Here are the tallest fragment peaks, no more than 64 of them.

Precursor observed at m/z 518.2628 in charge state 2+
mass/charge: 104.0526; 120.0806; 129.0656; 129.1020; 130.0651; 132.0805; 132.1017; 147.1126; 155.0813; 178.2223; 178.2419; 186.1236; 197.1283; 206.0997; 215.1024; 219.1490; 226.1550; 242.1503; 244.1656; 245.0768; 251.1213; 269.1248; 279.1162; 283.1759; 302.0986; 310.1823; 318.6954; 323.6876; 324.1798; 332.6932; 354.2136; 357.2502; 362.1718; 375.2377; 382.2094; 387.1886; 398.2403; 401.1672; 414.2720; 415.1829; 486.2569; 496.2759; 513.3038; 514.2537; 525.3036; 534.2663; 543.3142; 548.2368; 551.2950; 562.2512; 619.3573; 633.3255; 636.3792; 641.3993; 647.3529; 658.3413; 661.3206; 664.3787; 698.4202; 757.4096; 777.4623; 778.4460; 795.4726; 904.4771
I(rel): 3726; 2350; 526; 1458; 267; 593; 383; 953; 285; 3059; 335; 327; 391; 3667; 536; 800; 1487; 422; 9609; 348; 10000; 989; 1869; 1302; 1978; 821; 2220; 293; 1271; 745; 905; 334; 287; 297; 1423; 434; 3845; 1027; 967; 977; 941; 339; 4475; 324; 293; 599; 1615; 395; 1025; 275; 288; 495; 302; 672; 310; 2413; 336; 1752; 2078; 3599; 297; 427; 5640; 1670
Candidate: MFVDEGLPK
Assignment confidence: 99%
Lower-ranked matches: none found
PTMs: none; Mass error: +0.4 ppm; Explained intensity: 50%; Cleavages seen: 8 of 8; Neutral mass: 1034.511 Da; Cleavage: one end was not made by the enzyme
Assignments:
m/z 147.1126: y1
m/z 244.1656: y2
m/z 357.2502: y3
m/z 414.2720: y4
m/z 543.3142: y5
m/z 658.3413: y6
m/z 757.4096: y7
m/z 904.4771: y8
m/z 279.1162: b2
m/z 129.1020: y1-H2O
m/z 226.1550: y2-H2O
m/z 525.3036: y5-H2O
m/z 251.1213: a2
m/z 215.1024: internal-VD
m/z 245.0768: internal-DE
m/z 302.0986: internal-DEG
m/z 362.1718: internal-FVD
m/z 401.1672: internal-VDEG
m/z 415.1829: internal-DEGL
m/z 104.0526: Imm-M
m/z 120.0806: Imm-F

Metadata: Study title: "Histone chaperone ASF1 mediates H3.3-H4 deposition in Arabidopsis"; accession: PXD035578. Sample from Arabidopsis thaliana. Conditions of this sample: strain: Col-0; method: IP-MS, 140 min gradient, Orbitrap. Digestion of the proteins employed trypsin. How were the ions fragmented? By HCD.